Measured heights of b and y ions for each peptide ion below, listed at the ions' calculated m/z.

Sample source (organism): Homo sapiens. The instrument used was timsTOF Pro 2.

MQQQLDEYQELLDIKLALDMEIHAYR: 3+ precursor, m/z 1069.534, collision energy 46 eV
pic 260.106 / 0.69 b2,
pic 388.165 / 0.49 b3,
pic 409.219 / 0.40 y3,
pic 460.226 / 0.44 y7^2,
pic 516.224 / 0.31 b4,
pic 546.278 / 0.12 y4,
pic 629.308 / 0.52 b5,
pic 666.342 / 0.27 y11^2,
pic 730.390 / 0.14 y12^2,
pic 744.334 / 0.47 b6,
pic 788.405 / 0.30 y6,
pic 900.987 / 0.27 y15^2,
pic 919.445 / 0.31 y7,
pic 1086.080 / 0.12 y18^2,
pic 1087.064 / 0.13 b18^2,
pic 1147.556 / 0.44 y9,
pic 1167.612 / 0.40 y19^2,
pic 1218.594 / 0.30 y10,
pic 1289.646 / 0.13 y21^2,
pic 1346.189 / 1.00 y22^2,
pic 1410.218 / 0.35 y23^2,
pic 1435.209 / 0.51 b24^2,
pic 1474.247 / 0.14 y24^2,
pic 1516.741 / 0.31 b25^2,
pic 1634.737 / 0.15 b13

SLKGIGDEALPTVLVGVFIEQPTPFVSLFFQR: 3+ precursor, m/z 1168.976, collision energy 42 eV
pic 556.345 / 0.49 b6,
pic 570.814 / 0.33 y9^2,
pic 597.314 / 1.00 y4,
pic 641.356 / 0.29 b13^2,
pic 775.943 / 0.39 b16^2,
pic 797.430 / 0.13 y6,
pic 798.414 / 1.00 y13^2,
pic 854.956 / 0.17 y14^2,
pic 955.554 / 0.61 b19^2,
pic 984.536 / 0.16 b10,
pic 1084.104 / 0.37 b21^2,
pic 1140.620 / 0.28 y9,
pic 1261.196 / 0.14 y22^2,
pic 1281.705 / 0.28 b13,
pic 1338.720 / 0.29 y11,
pic 1466.779 / 0.16 y12,
pic 1595.822 / 0.13 y13,
pic 1665.905 / 0.28 b31^2

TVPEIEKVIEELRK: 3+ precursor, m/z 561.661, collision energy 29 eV
pic 416.298 / 0.87 y3,
pic 507.819 / 0.30 y8^2,
pic 545.341 / 0.64 y4,
pic 572.340 / 1.00 y9^2,
pic 628.882 / 0.50 y10^2,
pic 674.383 / 0.76 y5,
pic 693.404 / 0.43 y11^2,
pic 741.930 / 0.83 y12^2,
pic 787.467 / 0.14 y6,
pic 886.536 / 0.60 y7,
pic 1014.631 / 0.17 y8,
pic 1143.673 / 0.14 y9

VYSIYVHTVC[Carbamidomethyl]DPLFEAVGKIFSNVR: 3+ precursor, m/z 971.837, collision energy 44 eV
pic 263.139 / 0.46 b2,
pic 350.171 / 0.86 b3,
pic 460.769 / 0.14 y8^2,
pic 475.262 / 0.46 y4,
pic 510.303 / 0.65 y9^2,
pic 545.822 / 0.44 y10^2,
pic 622.331 / 0.59 y5,
pic 626.318 / 0.31 b5,
pic 669.313 / 0.29 b11^2,
pic 683.878 / 0.42 y12^2,
pic 717.840 / 0.28 b12^2,
pic 735.415 / 0.13 y6,
pic 788.946 / 0.49 y14^2,
pic 920.531 / 1.00 y8,
pic 947.956 / 0.61 b16^2,
pic 963.493 / 0.46 b8,
pic 976.009 / 0.44 y17^2,
pic 1019.600 / 0.40 y9,
pic 1026.533 / 0.88 y18^2,
pic 1090.637 / 0.19 y10,
pic 1095.062 / 0.13 y19^2,
pic 1144.596 / 0.26 y20^2,
pic 1222.593 / 0.14 b10,
pic 1226.128 / 0.45 y21^2,
pic 1434.672 / 0.13 b12,
pic 1547.756 / 0.26 b13,
pic 1691.911 / 0.60 y15

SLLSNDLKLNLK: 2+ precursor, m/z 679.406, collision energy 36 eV
pic 260.197 / 0.66 y2,
pic 314.207 / 0.49 b3,
pic 401.239 / 0.58 b4,
pic 487.324 / 0.42 y4,
pic 615.419 / 0.12 y5,
pic 630.309 / 0.27 b6,
pic 728.503 / 0.60 y6,
pic 843.530 / 0.29 y7,
pic 871.488 / 0.26 b8,
pic 957.573 / 0.29 y8,
pic 984.572 / 0.28 b9,
pic 1044.605 / 1.00 y9,
pic 1098.615 / 0.40 b10,
pic 1157.689 / 0.68 y10,
pic 1211.699 / 0.31 b11

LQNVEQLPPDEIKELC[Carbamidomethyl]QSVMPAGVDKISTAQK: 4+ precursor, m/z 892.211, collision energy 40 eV
pic 242.150 / 0.30 b2,
pic 356.193 / 0.82 b3,
pic 447.256 / 0.23 y4,
pic 455.261 / 0.21 b4,
pic 523.796 / 0.10 y10^2,
pic 534.288 / 0.21 y5,
pic 584.304 / 0.60 b5,
pic 607.841 / 0.40 y12^2,
pic 647.372 / 0.25 y6,
pic 673.361 / 0.10 y13^2,
pic 712.362 / 0.39 b6,
pic 766.411 / 0.57 y15^2,
pic 775.467 / 0.52 y7,
pic 825.446 / 0.26 b7,
pic 890.494 / 0.12 y8,
pic 922.499 / 0.20 b8,
pic 1019.552 / 0.11 b9,
pic 1046.584 / 0.28 y10,
pic 1095.567 / 0.10 y20^2,
pic 1117.621 / 0.10 y11,
pic 1214.674 / 0.24 y12,
pic 1216.630 / 0.62 y22^2,
pic 1322.670 / 0.11 y24^2,
pic 1371.196 / 1.00 y25^2